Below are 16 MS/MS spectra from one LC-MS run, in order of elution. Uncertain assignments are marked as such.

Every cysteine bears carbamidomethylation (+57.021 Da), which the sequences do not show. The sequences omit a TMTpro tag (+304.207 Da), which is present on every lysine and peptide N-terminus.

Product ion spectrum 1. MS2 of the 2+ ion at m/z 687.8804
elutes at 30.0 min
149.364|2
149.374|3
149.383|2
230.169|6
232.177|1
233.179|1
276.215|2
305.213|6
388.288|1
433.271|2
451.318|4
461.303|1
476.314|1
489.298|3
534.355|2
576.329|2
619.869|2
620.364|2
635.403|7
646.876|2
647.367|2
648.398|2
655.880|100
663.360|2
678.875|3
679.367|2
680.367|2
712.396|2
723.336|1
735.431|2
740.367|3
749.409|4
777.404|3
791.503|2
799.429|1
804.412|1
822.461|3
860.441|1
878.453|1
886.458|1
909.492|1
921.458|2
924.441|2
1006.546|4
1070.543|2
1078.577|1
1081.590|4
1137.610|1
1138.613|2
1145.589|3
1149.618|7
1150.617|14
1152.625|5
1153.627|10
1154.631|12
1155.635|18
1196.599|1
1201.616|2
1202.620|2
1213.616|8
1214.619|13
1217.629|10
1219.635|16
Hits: {"PSSSNM(ox)K": "moderate"}
Fragment annotation: {"305.21": "cleaved tag", "451.32": "y1", "461.30": "a2", "489.30": "b2", "534.36": "y2-CH4SO", "576.33": "b3", "648.40": "y3-CH4SO", "655.88": "parent-CH4SO++", "663.36": "b4", "678.88": "parent-H2O++", "679.37": "parent-NH3++", "712.40": "y3", "735.43": "y4-CH4SO", "749.41": "a5", "777.40": "b5", "799.43": "y4", "822.46": "y5-CH4SO", "860.44": "b6-CH4SO", "886.46": "y5", "909.49": "y6-CH4SO", "924.44": "b6"}

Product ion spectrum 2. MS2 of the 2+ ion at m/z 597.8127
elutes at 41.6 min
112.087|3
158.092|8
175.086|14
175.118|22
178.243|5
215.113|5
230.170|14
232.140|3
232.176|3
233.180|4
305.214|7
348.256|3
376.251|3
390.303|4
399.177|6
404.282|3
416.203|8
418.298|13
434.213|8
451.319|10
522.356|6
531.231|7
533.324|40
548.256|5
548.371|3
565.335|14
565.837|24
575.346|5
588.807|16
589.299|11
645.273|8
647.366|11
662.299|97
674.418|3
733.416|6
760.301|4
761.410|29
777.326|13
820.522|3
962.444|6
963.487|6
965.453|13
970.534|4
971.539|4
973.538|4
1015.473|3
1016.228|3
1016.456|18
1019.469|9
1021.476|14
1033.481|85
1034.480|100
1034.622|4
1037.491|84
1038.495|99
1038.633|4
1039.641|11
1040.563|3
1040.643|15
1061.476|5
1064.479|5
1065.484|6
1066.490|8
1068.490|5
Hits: {"LDNNW(ox)GR": "high"}
Mass error: -0.4 ppm
Bonds covered: 6 of 6
Protein's organism: Homo sapiens
Fragment annotation: {"112.09": "R-NH3 immonium", "158.09": "y1-NH3", "175.12": "y1", "215.11": "y2-NH3", "232.14": "y2", "305.21": "cleaved tag", "390.30": "a1", "416.20": "y3-H2O", "418.30": "b1", "434.21": "y3", "531.23": "y4-NH3", "533.32": "b2", "548.26": "y4", "588.81": "parent-H2O++", "589.30": "parent-NH3++", "645.27": "y5-NH3", "647.37": "b3", "662.30": "y5", "733.42": "a4", "760.30": "y6-NH3", "761.41": "b4", "777.33": "y6", "963.49": "b5"}

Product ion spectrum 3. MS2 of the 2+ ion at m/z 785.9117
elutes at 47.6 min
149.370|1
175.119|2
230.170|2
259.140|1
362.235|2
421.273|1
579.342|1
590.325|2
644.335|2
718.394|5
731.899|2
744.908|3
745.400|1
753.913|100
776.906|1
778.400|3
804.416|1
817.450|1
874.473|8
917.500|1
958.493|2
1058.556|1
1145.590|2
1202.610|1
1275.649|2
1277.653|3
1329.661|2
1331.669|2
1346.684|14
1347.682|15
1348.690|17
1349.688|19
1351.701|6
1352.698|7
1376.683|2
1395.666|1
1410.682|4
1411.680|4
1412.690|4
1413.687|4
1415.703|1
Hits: {"GSGTM(ox)NLGGSLTR": "moderate"}
Fragment annotation: {"175.12": "y1", "259.14": "y2-NH3", "362.24": "b1", "421.27": "a2", "590.33": "y6", "753.91": "parent-CH4SO++", "776.91": "parent-H2O++", "804.42": "b6-CH4SO", "817.45": "y8", "917.50": "b7-CH4SO", "1058.56": "y11-CH4SO", "1145.59": "y12-CH4SO", "1277.65": "b11-H2O"}

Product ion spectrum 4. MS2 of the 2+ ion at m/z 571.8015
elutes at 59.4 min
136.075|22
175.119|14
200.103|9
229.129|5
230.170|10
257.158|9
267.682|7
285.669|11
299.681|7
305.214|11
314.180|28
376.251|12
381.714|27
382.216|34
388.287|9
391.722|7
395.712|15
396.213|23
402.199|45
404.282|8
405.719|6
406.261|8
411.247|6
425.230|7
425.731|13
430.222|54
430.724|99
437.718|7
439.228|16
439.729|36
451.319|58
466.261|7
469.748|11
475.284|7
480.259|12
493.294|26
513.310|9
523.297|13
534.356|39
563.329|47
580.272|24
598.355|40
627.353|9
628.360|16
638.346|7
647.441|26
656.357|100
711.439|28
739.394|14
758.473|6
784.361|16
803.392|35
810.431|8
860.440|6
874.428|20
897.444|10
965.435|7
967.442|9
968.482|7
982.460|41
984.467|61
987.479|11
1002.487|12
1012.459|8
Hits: {"CDFGLAR": "low"}
Fragment annotation: {"175.12": "y1", "229.13": "y2-NH3", "305.21": "cleaved tag", "563.33": "y5", "580.27": "b2", "784.36": "b4", "897.44": "b5", "968.48": "b6"}

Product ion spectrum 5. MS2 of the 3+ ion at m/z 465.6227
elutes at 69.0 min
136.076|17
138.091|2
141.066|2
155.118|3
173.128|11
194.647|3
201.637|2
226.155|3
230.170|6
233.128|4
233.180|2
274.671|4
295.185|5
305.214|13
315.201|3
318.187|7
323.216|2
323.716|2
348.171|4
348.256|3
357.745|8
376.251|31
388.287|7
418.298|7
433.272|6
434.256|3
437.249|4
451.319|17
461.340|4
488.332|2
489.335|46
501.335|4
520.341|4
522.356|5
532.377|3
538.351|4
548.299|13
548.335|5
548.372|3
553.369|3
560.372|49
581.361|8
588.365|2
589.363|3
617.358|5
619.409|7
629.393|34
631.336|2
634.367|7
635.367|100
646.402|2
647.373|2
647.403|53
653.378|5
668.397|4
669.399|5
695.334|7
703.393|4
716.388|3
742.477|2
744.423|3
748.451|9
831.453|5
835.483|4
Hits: no reliable match

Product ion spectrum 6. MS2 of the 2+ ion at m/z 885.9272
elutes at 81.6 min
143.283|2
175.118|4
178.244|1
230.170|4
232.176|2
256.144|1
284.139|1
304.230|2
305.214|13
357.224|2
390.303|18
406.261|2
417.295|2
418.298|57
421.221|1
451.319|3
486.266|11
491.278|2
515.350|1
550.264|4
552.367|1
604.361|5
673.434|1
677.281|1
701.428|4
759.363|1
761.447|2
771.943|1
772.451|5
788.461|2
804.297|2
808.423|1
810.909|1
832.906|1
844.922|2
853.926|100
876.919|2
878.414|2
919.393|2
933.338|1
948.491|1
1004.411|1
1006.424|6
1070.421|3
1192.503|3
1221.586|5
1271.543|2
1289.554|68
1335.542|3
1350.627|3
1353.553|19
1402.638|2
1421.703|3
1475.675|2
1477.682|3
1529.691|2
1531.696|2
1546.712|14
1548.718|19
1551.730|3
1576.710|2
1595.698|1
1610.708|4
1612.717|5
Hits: {"LPWSCSADEVM(ox)R": "very high"}
Mass error: -0.2 ppm
Bonds covered: 8 of 11
Protein's organism: Homo sapiens
Fragment annotation: {"175.12": "y1", "305.21": "cleaved tag", "357.22": "y3-CH4SO", "390.30": "a1", "418.30": "b1", "421.22": "y3", "486.27": "y4-CH4SO", "515.35": "b2", "550.26": "y4", "673.43": "a3", "677.28": "y11++", "701.43": "b3", "759.36": "y7-CH4SO", "788.46": "b4", "853.93": "parent-CH4SO++", "876.92": "parent-H2O++", "919.39": "y8-CH4SO", "948.49": "b5", "1006.42": "y9-CH4SO", "1070.42": "y9", "1192.50": "y10-CH4SO", "1221.59": "b8", "1289.55": "y11-CH4SO", "1335.54": "y11-H2O", "1350.63": "b9", "1353.55": "y11"}

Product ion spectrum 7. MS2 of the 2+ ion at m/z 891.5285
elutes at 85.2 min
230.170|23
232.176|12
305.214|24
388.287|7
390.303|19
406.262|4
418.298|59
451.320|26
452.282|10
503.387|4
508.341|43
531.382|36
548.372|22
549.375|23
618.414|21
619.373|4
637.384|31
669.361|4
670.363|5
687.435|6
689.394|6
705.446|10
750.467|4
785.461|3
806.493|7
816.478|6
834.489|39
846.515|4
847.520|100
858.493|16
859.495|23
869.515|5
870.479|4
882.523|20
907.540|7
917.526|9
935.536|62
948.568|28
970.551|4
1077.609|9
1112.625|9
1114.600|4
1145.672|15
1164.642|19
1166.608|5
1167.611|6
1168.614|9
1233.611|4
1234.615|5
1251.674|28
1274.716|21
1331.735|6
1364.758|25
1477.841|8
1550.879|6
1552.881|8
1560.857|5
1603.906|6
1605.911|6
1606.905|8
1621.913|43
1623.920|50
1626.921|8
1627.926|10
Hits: {"LLSSETPIEGK": "very high"}
Mass error: -0.4 ppm
Bonds covered: 10 of 10
Protein's organism: Homo sapiens
Fragment annotation: {"305.21": "cleaved tag", "390.30": "a1", "418.30": "b1", "451.32": "y1", "503.39": "a2", "508.34": "y2", "531.38": "b2", "618.41": "b3", "619.37": "y3-H2O", "637.38": "y3", "687.44": "b4-H2O", "705.45": "b4", "750.47": "y4", "806.49": "a5", "816.48": "b5-H2O", "834.49": "b5", "847.52": "y5", "882.52": "parent-H2O++", "907.54": "a6", "917.53": "b6-H2O", "935.54": "b6", "948.57": "y6", "1077.61": "y7", "1145.67": "b8", "1164.64": "y8", "1251.67": "y9", "1274.72": "b9", "1331.74": "b10", "1364.76": "y10"}

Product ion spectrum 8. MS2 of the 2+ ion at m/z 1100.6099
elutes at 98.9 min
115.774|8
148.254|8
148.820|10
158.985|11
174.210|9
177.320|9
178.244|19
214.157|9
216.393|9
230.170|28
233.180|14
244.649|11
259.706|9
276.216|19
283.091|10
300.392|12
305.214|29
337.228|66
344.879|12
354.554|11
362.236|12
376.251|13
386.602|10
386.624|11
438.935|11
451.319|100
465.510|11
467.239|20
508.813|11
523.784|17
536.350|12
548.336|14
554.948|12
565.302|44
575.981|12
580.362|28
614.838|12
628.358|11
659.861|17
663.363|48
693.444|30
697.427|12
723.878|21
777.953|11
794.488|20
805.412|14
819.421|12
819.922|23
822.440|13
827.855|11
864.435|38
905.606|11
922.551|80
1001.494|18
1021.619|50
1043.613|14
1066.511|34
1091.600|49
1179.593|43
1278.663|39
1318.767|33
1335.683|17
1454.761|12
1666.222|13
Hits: {"GSVDSNW(ox)IVGATLEK": "high"}
Mass error: +0.9 ppm
Bonds covered: 12 of 14
Protein's organism: Homo sapiens
Fragment annotation: {"305.21": "cleaved tag", "362.24": "b1", "451.32": "y1", "548.34": "b3", "580.36": "y2", "663.36": "b4", "693.44": "y3", "794.49": "y4", "864.44": "b6", "922.55": "y6", "1021.62": "y7", "1066.51": "b7", "1091.60": "parent-H2O++", "1179.59": "b8", "1278.66": "b9", "1318.77": "y9-H2O", "1335.68": "b10"}

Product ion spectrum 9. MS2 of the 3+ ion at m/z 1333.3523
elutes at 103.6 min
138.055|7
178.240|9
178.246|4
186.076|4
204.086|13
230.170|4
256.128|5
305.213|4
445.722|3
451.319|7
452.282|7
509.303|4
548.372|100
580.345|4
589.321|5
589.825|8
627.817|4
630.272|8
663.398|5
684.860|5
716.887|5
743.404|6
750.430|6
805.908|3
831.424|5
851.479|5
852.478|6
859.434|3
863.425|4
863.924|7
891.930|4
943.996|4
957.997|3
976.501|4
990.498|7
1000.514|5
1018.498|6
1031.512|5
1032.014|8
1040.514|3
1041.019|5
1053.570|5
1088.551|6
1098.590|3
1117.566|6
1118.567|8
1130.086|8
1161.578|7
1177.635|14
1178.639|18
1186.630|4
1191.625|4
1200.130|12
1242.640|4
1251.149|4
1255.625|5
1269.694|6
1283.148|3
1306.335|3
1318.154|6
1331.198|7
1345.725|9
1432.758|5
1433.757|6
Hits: {"FGAYM(ox)QVHIQN(deam)DGPVTIELESPAPGTATSDPK isolated at M+2": "moderate", "FGAYM(ox)QVHIQ(deam)NDGPVTIELESPAPGTATSDPK isolated at M+2": "very low", "FGAYM(ox)QVHIQNDGPVTIELESPAPGTATSDPK isolated at M+3": "very low"}
Deamidation and a 13C precursor both add about 1 Da.
Protein's organism: Homo sapiens
Fragment annotation for the leading candidate: {"256.13": "int(SPA)", "305.21": "cleaved tag", "451.32": "y1", "452.28": "b1", "509.30": "b2", "548.37": "y2", "580.35": "b3", "589.32": "y9++", "589.83": "y9++ iso1", "627.82": "b8++", "663.40": "y3", "716.89": "y12++", "743.40": "b4", "750.43": "y4", "805.91": "b11++", "851.48": "y5", "852.48": "y5 iso1", "891.93": "b13++", "990.50": "a6", "1018.50": "b6", "1031.51": "b16-H2O++", "1032.01": "b16-H2O++ iso1", "1040.51": "b16++", "1041.02": "b16++ iso1", "1053.57": "b7-CH4SO", "1098.59": "y19-H2O++", "1117.57": "b7", "1118.57": "b7 iso1", "1161.58": "b18++", "1177.64": "y9", "1178.64": "y9 iso1", "1345.73": "y11", "1432.76": "y12", "1433.76": "y12 iso1"}

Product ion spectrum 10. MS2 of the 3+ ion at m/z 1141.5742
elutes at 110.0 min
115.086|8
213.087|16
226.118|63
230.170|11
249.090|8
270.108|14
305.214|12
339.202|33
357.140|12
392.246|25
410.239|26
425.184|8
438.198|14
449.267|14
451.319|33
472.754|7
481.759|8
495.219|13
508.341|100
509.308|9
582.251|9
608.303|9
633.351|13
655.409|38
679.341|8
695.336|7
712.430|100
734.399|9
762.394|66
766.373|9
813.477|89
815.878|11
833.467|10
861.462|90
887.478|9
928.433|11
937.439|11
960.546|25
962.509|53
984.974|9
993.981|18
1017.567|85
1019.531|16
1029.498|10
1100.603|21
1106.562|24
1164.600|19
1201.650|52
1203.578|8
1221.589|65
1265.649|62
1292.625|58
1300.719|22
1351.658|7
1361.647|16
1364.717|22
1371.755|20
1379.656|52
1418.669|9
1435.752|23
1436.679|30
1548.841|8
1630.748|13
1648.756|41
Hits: {"SGPSEVTGSDASGPDPQLAVTM(ox)GFTGFGK isolated at M+1": "very high"}
Bonds covered: 25 of 28
Protein's organism: Homo sapiens
Fragment annotation: {"213.09": "int(PD)", "226.12": "int(PQ)", "249.09": "int(TM(ox))", "270.11": "int(GPD)", "305.21": "cleaved tag", "339.20": "int(PQL)", "357.14": "int(SGPD)", "392.25": "b1", "410.24": "int(PQLA)", "438.20": "int(PDPQ)", "449.27": "b2", "451.32": "y1", "508.34": "y2", "509.31": "int(PQLAV)", "633.35": "b4", "655.41": "y3", "712.43": "y4", "734.40": "a5", "762.39": "b5", "813.48": "y5", "833.47": "a6", "861.46": "b6", "887.48": "y14++", "960.55": "y6", "962.51": "b7", "1017.57": "y7", "1019.53": "b8", "1100.60": "y8-CH4SO", "1106.56": "b9", "1164.60": "y8", "1201.65": "y9-CH4SO", "1203.58": "b10-H2O", "1221.59": "b10", "1265.65": "y9", "1292.63": "b11", "1300.72": "y10-CH4SO", "1351.66": "a12", "1361.65": "b12-H2O", "1364.72": "y10", "1371.76": "y11-CH4SO", "1379.66": "b12", "1418.67": "b13-H2O", "1435.75": "y11", "1436.68": "b13", "1548.84": "y12", "1630.75": "b15-H2O", "1648.76": "b15"}

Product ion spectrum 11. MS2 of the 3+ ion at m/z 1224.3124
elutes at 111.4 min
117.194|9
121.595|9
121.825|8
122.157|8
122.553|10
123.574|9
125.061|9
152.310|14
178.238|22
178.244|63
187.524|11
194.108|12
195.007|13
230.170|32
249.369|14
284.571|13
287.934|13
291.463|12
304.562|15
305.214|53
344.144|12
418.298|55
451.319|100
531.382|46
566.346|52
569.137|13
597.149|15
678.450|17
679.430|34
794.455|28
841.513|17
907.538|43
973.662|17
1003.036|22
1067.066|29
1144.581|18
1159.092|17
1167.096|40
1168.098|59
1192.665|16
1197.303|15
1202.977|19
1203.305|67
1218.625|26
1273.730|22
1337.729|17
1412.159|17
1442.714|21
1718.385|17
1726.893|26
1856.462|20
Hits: {"ILFYNDEQDKEQSNPSM(ox)VLDIDK isolated at M+1": "high"}
Bonds covered: 11 of 22
Protein's organism: Homo sapiens
Fragment annotation: {"305.21": "cleaved tag", "344.14": "int(DID)", "418.30": "b1", "451.32": "y1", "531.38": "b2", "566.35": "y2", "678.45": "b3", "679.43": "y3", "794.46": "y4", "841.51": "b4", "907.54": "y5", "1167.10": "b14++", "1273.73": "y9-CH4SO", "1337.73": "y9", "1442.71": "b9"}

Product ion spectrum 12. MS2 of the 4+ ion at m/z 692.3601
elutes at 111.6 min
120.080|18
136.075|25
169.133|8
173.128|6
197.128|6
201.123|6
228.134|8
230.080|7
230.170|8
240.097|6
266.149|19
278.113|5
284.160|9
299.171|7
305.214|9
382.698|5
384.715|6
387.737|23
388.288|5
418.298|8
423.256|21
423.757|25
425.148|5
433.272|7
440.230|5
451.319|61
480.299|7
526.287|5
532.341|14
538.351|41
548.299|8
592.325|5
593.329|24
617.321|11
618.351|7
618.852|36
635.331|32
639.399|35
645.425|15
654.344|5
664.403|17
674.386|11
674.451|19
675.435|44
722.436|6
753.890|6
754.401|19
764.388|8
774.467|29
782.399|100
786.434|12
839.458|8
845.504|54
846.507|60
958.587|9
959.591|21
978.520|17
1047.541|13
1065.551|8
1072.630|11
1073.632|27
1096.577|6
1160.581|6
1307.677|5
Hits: {"QDSFPVSLEQAVTDSAM(ox)TSK isolated at M+1": "very high"}
Bonds covered: 12 of 19
Protein's organism: Homo sapiens
Fragment annotation: {"120.08": "F immonium", "266.15": "int(PVS-H2O)", "284.16": "int(PVS)", "299.17": "int(QAV)", "305.21": "cleaved tag", "384.72": "y4-H2O++", "433.27": "b1", "451.32": "y1", "526.29": "int(PVSLE)", "538.35": "y2", "548.30": "b2", "617.32": "b3-H2O", "635.33": "b3", "639.40": "y3", "654.34": "int(PVSLEQ)", "722.44": "y4-CH4SO", "754.40": "a4", "764.39": "b4-H2O", "782.40": "b4", "786.43": "y4", "839.46": "y5-H2O", "978.52": "b6", "1047.54": "b7-H2O", "1065.55": "b7", "1096.58": "y8-CH4SO", "1160.58": "y8", "1307.68": "b9"}

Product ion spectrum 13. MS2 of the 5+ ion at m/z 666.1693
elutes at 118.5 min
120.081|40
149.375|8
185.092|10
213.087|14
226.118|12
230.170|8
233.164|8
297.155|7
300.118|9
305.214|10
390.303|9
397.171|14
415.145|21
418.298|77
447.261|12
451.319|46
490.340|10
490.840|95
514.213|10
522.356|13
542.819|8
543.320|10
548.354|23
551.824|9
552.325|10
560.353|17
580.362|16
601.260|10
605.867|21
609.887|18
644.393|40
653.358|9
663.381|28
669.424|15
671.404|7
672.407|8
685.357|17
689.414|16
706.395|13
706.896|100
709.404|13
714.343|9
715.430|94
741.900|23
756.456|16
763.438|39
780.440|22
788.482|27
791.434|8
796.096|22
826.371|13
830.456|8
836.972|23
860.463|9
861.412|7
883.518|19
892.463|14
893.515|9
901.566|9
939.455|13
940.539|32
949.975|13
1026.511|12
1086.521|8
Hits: {"IPEAPAGPPSDFGLFLSDDDPKK isolated at M+1": "very high"}
Bonds covered: 14 of 22
Protein's organism: Homo sapiens
Fragment annotation: {"120.08": "F immonium", "185.09": "int(PS)", "213.09": "int(DP)", "226.12": "int(PAG)", "297.16": "int(APAG)", "300.12": "int(PSD)", "305.21": "cleaved tag", "390.30": "a1", "397.17": "int(PPSD)", "418.30": "b1", "451.32": "y1", "490.84": "y3++", "548.35": "y4++", "601.26": "int(PPSDFG)", "605.87": "y5++", "644.39": "b3", "663.38": "y6++", "706.90": "y7++", "715.43": "b4", "763.44": "y8++", "796.10": "y16+++", "836.97": "y9++", "883.52": "b6", "893.52": "y10++", "940.54": "b7"}

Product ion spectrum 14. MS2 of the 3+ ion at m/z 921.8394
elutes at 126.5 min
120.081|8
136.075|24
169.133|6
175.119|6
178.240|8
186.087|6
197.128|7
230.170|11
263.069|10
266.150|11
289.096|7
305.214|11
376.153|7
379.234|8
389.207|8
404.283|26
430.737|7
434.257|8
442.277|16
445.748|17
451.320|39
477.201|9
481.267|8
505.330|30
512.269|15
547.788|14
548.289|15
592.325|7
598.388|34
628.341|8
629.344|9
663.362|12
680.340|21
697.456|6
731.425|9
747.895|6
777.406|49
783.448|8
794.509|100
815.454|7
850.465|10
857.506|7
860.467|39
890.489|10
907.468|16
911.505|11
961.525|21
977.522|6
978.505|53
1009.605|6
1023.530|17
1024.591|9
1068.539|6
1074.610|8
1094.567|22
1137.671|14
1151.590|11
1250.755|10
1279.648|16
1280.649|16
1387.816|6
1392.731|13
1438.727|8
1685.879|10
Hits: {"VTPEEYAGQITLM(ox)DVPVFK isolated at M+2": "very high"}
Bonds covered: 13 of 18
Protein's organism: Homo sapiens
Fragment annotation: {"120.08": "F immonium", "136.08": "Y immonium", "169.13": "int(VP-CO)", "186.09": "int(GQ)", "197.13": "int(VP)", "263.07": "int(M(ox)D)", "305.21": "cleaved tag", "376.15": "int(LM(ox)D)", "404.28": "b1", "451.32": "y1", "477.20": "int(TLM(ox)D)", "505.33": "b2", "598.39": "y2", "697.46": "y3", "731.43": "b4", "794.51": "y4", "860.47": "b5", "1023.53": "b6", "1094.57": "b7", "1151.59": "b8", "1279.65": "b9", "1280.65": "b9 iso1", "1392.73": "b10"}

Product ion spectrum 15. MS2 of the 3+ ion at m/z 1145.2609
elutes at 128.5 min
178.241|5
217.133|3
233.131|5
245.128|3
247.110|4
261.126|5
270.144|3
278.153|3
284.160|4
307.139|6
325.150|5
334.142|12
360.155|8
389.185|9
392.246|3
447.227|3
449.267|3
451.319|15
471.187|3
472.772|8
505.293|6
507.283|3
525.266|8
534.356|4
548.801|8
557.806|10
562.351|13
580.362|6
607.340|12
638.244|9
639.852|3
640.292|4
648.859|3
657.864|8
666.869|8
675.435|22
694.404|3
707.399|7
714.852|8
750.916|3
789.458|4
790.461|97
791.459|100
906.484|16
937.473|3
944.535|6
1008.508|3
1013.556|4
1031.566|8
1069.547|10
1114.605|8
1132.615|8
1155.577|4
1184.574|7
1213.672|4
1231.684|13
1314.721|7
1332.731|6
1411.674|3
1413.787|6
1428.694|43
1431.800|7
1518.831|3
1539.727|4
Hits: {"SGIIDPGSTVTVSVM(ox)LQPFDYDPNEK": "very high"}
Mass error: -0.3 ppm
Bonds covered: 20 of 25
Protein's organism: Homo sapiens
Fragment annotation: {"217.13": "int(PF-CO)", "233.13": "int(M(ox)L-CO)", "245.13": "int(PF)", "247.11": "int(VM(ox))", "261.13": "int(M(ox)L)", "334.14": "int(SVM(ox))", "360.16": "int(PFD)", "389.19": "int(M(ox)LQ)", "392.25": "b1", "447.23": "int(SVM(ox)L)", "449.27": "b2", "451.32": "y1", "534.36": "a3", "562.35": "b3", "580.36": "y2", "638.24": "int(PFDYD)", "675.44": "b4", "694.40": "y3", "714.85": "y9++", "790.46": "b5", "791.46": "y4", "906.48": "y5", "944.54": "b7", "1013.56": "b8-H2O", "1031.57": "b8", "1069.55": "y6", "1114.61": "b9-H2O", "1132.62": "b9", "1184.57": "y7", "1213.67": "b10-H2O", "1231.68": "b10", "1314.72": "b11-H2O", "1332.73": "b11", "1411.67": "y9-NH3", "1413.79": "b12-H2O", "1428.69": "y9", "1431.80": "b12", "1518.83": "b13", "1539.73": "y10-NH3"}

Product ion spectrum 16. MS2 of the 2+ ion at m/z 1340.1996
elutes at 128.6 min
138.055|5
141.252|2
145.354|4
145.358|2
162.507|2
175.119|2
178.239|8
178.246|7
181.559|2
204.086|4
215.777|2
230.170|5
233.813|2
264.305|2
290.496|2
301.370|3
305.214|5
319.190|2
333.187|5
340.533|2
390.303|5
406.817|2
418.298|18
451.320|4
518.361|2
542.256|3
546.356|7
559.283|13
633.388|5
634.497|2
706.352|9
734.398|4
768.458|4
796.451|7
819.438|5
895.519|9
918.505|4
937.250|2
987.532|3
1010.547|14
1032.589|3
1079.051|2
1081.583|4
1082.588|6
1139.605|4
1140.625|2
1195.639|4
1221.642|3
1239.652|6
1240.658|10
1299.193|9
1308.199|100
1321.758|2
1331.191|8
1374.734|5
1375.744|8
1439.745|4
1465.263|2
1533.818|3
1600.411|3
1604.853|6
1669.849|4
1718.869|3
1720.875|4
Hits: {"LQSYVDAGTPM(ox)YLVIFPEGTR isolated at M+2": "very high"}
Bonds covered: 14 of 20
Protein's organism: Homo sapiens
Fragment annotation: {"175.12": "y1", "305.21": "cleaved tag", "333.19": "y3", "390.30": "a1", "418.30": "b1", "518.36": "a2", "542.26": "y5-NH3", "546.36": "b2", "559.28": "y5", "633.39": "b3", "706.35": "y6", "768.46": "a4", "796.45": "b4", "819.44": "y7", "895.52": "b5", "918.51": "y8", "1010.55": "b6", "1081.58": "b7", "1082.59": "b7 iso1", "1221.64": "b9-H2O", "1239.65": "b9", "1240.66": "b9 iso1", "1374.73": "y12-CH4SO", "1375.74": "y12-CH4SO iso1", "1718.87": "y16-CH4SO"}

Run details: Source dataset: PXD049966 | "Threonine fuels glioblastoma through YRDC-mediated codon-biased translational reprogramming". Sample origin: Homo sapiens. The study asks how threonine and the tRNA t6A-modifying enzyme YRDC support elevated translation in glioblastoma stem cells. Proteomes of patient-derived glioblastoma stem cells grown in control or threonine-altered medium were compared using multiplexed TMTpro labelling. Conditions of this sample: strain: GSC456; material: glioblastoma stem cells; health: glioblastoma; fraction: 04. Digestion protease: trypsin. MS2 spectra: HCD, acquired on Orbitrap Fusion Lumos.